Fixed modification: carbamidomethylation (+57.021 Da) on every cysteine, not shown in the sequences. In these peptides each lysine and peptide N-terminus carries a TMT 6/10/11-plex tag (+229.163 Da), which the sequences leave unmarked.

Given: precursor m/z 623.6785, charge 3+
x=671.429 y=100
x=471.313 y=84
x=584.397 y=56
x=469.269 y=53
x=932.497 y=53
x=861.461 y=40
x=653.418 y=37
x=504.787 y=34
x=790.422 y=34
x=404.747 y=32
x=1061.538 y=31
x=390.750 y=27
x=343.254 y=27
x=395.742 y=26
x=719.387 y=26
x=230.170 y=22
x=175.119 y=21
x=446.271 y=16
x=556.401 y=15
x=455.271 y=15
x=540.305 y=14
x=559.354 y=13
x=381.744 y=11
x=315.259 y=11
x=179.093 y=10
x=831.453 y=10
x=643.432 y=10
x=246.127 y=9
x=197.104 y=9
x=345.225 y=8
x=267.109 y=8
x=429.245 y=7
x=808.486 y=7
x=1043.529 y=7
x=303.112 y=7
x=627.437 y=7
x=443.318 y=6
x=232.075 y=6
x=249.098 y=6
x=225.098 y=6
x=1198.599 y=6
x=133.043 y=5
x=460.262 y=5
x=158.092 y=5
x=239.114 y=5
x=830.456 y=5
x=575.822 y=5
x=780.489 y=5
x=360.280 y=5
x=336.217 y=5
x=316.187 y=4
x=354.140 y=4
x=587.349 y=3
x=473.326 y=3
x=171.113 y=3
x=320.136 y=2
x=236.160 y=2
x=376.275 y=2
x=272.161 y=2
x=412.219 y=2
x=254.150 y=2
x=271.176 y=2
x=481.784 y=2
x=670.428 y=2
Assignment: LQISHEAAACITGLR - very strong, 99%
Monoisotopic mass: 1868.0141 Da
Share of listed intensity explained: 88%
Bond coverage: 13 of 14
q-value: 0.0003
Matched peaks: imm C(cam) 133.043, y1-NH3 158.092, internal GL 171.113, y1 175.119, internal SH-CO 197.104, internal SH 225.098, tag ion 230.170, internal AC 232.075, internal HE-CO 239.114, internal HE-H2O 249.098, internal ITG-H2O 254.150, internal HE 267.109, y2-NH3 271.176, internal ITG 272.161, internal AAC 303.112, a1 315.259, b1 343.254, y3 345.225, internal SHE 354.140, b5-H2O++ 395.742, b5++ 404.747, y4-NH3 429.245, a2 443.318, y4 446.271, b6-H2O++ 460.262, b6++ 469.269, b2 471.313, b7++ 504.787, b8++ 540.305, a3 556.401, y5 559.354, b9++ 575.822, b3 584.397, a4 643.432, b4-H2O 653.418, b4 671.429, y6 719.387, a5 780.489, y7 790.422, b5 808.486, y8 861.461, y9 932.497, y10-H2O 1043.529, y10 1061.538, y11 1198.599

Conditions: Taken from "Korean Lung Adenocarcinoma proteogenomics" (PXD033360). The analysed material came from Homo sapiens. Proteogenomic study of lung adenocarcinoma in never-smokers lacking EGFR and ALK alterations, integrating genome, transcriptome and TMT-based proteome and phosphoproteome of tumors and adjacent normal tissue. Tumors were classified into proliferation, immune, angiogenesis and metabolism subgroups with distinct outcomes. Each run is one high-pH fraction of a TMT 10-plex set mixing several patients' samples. Recorded for this sample: material: lung tissue; clinical group: never-smoker lung adenocarcinoma without EGFR or ALK alteration; extract: tryptic peptides, high-pH reversed-phase fraction, global proteome; fraction: 11. Protein digestion was performed with trypsin. Precursors were fragmented using HCD; instrument: Q Exactive.